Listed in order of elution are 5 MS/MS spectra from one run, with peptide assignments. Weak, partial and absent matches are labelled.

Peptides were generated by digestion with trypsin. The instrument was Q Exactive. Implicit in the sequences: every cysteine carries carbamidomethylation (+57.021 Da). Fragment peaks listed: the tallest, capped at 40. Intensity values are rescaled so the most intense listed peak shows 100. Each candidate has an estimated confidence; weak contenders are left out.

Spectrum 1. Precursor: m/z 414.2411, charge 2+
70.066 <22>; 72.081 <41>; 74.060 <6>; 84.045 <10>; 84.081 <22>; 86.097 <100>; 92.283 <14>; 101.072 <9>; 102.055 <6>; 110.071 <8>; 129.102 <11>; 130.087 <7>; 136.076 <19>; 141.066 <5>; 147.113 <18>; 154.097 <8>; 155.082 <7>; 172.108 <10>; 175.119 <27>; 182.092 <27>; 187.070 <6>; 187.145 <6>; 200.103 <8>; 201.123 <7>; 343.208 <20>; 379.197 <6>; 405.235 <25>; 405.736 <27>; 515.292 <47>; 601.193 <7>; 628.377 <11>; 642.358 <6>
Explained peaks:
m/z 175.119: y1
m/z 343.208: y3
m/z 515.292: y5
m/z 628.377: y6
m/z 200.103: b2
m/z 182.092: b2-H2O
m/z 101.072: a1
m/z 172.108: a2
m/z 405.235: parent-H2O^2
m/z 70.066: immonium P
m/z 74.060: immonium T
m/z 84.045: immonium Q-NH3
m/z 86.097: immonium L/I
Top candidate: QAITAPAR [70%]

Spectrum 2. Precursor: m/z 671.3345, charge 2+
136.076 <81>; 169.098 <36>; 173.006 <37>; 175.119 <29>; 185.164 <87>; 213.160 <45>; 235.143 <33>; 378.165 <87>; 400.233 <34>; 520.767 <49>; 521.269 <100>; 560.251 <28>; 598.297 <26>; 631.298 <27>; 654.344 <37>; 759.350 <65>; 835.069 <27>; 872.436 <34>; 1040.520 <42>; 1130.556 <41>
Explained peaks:
m/z 175.119: y1
m/z 400.233: y3
m/z 560.251: y4
m/z 631.298: y5
m/z 759.350: y6
m/z 872.436: y7
m/z 1040.520: y9
m/z 520.767: y9^2
Top candidate: SDVPALQACPQR [99%]

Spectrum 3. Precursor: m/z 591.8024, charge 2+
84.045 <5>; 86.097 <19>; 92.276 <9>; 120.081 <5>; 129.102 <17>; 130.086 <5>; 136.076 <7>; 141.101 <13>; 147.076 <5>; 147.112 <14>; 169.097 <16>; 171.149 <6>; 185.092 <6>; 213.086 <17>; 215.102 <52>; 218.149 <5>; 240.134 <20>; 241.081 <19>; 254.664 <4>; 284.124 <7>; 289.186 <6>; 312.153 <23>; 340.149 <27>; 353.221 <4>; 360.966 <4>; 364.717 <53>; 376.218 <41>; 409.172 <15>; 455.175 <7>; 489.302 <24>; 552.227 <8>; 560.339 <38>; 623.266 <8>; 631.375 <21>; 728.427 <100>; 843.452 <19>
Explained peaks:
m/z 147.112: y1
m/z 218.149: y2
m/z 289.186: y3
m/z 376.218: y4
m/z 489.302: y5
m/z 560.339: y6
m/z 623.266: b5
m/z 129.102: y1-H2O
m/z 130.086: y1-NH3
m/z 86.097: immonium L/I
m/z 120.081: immonium F
Top candidate: WTFMGALSAAK [98%]

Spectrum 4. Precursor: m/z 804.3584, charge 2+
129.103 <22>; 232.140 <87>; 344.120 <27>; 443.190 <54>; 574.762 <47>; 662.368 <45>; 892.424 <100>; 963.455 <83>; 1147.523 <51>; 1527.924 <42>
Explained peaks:
m/z 232.140: y2
m/z 1147.523: b10
Top candidate: FYFTPGDATFNDGR [35%]

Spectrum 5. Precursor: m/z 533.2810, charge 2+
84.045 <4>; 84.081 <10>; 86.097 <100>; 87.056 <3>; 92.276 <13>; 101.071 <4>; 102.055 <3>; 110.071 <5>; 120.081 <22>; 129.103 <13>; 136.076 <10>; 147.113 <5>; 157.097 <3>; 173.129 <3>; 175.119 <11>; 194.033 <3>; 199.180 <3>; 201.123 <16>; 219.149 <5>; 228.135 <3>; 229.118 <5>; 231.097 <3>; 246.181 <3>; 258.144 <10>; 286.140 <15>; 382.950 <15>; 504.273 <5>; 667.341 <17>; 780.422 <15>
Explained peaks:
m/z 175.119: y1
m/z 667.341: y5
m/z 780.422: y6
m/z 157.097: b2
m/z 286.140: b3
m/z 129.103: a2
m/z 258.144: a3
m/z 201.123: internal VE-CO
m/z 229.118: internal VE
m/z 84.045: immonium E-H2O
m/z 86.097: immonium L/I
m/z 102.055: immonium E
m/z 136.076: immonium Y
Top candidate: GVELTLDYR [50%]